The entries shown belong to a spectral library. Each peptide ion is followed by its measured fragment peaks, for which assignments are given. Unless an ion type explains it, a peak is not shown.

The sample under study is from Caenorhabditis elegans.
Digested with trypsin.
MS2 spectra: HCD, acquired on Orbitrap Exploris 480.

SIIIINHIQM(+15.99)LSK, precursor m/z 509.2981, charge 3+
129.102 [9] [y1-H2O]
130.085 [5] [y1-NH3]
147.112 [10] [y1]
173.127 [100] [a2]
201.122 [24] [b2]
234.143 [21] [y2]
493.757 [9] [y8^2]
550.299 [14] [y9^2]
574.838 [6] [y10-CH4SO^2]
606.839 [14] [y10^2]
663.379 [19] [y11^2]
735.403 [6] [y6]
872.458 [5] [y7]
986.508 [7] [y8]
Assignment confidence: 99%